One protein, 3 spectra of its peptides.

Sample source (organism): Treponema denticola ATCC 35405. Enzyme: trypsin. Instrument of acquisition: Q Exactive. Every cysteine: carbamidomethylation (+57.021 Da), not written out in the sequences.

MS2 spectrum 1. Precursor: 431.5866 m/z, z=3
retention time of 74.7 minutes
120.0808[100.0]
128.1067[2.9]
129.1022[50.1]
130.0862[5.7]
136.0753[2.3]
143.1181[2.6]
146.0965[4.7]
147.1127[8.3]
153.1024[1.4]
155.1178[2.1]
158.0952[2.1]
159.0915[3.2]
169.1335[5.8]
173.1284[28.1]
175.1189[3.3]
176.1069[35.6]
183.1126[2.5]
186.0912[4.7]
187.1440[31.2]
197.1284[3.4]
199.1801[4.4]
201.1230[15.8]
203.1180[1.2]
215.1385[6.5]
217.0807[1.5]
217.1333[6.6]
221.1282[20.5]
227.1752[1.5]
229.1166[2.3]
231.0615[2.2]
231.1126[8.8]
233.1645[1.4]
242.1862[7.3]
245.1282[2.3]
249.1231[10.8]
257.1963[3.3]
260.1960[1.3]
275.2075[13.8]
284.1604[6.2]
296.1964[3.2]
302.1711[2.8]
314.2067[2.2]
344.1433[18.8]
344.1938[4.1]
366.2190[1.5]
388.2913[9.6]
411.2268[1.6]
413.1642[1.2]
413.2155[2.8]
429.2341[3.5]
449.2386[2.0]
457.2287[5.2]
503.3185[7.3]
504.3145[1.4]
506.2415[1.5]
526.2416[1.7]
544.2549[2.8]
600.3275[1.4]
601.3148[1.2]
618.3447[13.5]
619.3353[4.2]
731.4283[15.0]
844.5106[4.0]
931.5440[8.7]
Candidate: FTLSIIDDLKK
Reliability: 99%
Other contenders: -
Identified fragments: 120.0808 is imm. F, 129.1022 is y1-H2O+, 130.0862 is y1-NH3+, 147.1127 is y1+, 173.1284 is int LS-CO, 183.1126 is int LS-H2O, 187.1440 is int TL-CO, 197.1284 is int TL-H2O, 199.1801 is int II-CO, 201.1230 is int LS, 215.1385 is int TL, 221.1282 is a2+, 227.1752 is int II, 229.1166 is int ID, 231.0615 is int DD, 231.1126 is b2-H2O+, 242.1862 is int LK, 249.1231 is b2+, 257.1963 is y2-H2O+, 275.2075 is y2+, 284.1604 is int TLS-H2O, 296.1964 is int LSI-H2O, 302.1711 is int TLS, 314.2067 is int LSI, 344.1433 is int IDD, 344.1938 is b3-H2O+, 366.2190 is y6++, 388.2913 is y3+, 429.2341 is int SIID, 449.2386 is b4+, 457.2287 is int IIDD, 503.3185 is y4+, 601.3148 is y5-NH3+, 618.3447 is y5+, 731.4283 is y6+, 844.5106 is y7+, 931.5440 is y8+

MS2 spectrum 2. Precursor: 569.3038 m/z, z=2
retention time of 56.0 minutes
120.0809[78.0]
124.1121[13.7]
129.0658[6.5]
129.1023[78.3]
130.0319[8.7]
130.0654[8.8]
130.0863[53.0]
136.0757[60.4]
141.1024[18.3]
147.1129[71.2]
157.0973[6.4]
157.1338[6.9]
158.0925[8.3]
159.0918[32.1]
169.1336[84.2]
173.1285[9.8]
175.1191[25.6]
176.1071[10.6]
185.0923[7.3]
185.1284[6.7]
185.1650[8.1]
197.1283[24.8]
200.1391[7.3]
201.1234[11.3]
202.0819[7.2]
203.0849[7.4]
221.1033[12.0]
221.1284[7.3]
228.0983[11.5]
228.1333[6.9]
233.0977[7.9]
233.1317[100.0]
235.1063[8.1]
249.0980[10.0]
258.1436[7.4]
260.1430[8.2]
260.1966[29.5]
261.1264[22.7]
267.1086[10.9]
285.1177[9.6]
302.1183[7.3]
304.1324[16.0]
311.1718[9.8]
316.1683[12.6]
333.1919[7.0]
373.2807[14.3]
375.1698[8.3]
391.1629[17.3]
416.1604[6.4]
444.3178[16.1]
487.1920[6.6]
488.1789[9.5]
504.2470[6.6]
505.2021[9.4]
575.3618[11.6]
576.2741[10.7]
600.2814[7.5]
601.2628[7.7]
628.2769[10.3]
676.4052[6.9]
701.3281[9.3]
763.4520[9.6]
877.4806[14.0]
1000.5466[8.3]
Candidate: M[Oxidation]LNSTMALIK
Reliability: 99%
Other contenders: -
Identified fragments: 129.1023 is y1-H2O+, 130.0863 is y1-NH3+, 147.1129 is y1+, 197.1283 is b2-CH4SO+, 233.1317 is a2+, 260.1966 is y2+, 261.1264 is b2+, 304.1324 is int TMA, 311.1718 is b3-CH4SO+, 316.1683 is int MAL, 373.2807 is y3+, 375.1698 is b3+, 391.1629 is int STMA, 444.3178 is y4+, 575.3618 is y5+, 676.4052 is y6+, 701.3281 is b7-CH4SO+, 877.4806 is y8+

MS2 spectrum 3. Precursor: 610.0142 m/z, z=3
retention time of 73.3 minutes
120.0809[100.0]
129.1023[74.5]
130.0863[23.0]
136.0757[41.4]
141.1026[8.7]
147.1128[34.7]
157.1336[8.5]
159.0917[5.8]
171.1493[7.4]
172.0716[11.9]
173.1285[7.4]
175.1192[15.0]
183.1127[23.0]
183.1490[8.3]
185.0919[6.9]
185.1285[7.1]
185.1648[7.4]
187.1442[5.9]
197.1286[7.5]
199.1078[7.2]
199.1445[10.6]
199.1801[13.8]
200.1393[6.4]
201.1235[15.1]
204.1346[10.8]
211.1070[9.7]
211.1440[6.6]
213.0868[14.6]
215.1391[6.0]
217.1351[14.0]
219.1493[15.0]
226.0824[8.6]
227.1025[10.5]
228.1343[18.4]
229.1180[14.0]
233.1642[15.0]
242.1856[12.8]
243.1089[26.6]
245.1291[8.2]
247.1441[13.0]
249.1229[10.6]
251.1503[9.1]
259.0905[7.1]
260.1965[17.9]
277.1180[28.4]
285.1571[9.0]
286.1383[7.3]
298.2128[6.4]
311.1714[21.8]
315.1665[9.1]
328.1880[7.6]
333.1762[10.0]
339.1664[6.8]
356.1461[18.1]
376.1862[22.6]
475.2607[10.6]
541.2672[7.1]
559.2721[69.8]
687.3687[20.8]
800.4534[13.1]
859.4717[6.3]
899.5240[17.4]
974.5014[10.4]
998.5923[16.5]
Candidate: INGAVFEVVVLKPEEGK
Reliability: 99%
Other contenders: -
Identified fragments: 120.0809 is imm. F, 129.1023 is y1-H2O+, 130.0863 is y1-NH3+, 147.1128 is y1+, 200.1393 is a2+, 204.1346 is y2+, 211.1070 is b2-NH3+, 228.1343 is b2+, 243.1089 is int NGA, 285.1571 is b3+, 298.2128 is int VVV, 315.1665 is y3-H2O+, 328.1880 is int EVV, 333.1762 is y3+, 339.1664 is b4-NH3+, 356.1461 is int PEE, 376.1862 is int VFE, 541.2672 is y5-H2O+, 559.2721 is y5+, 687.3687 is y6+, 800.4534 is y7+, 899.5240 is y8+, 998.5923 is y9+

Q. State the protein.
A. Serine protease (TDE_1728, Q73LY4).

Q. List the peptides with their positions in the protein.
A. INGAVFEVVVLKPEEGK (33-49), FTLSIIDDLKK (285-295), MLNSTMALIK (359-368).

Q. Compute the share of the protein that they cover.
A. 6% coverage, from 38 of 672 residues.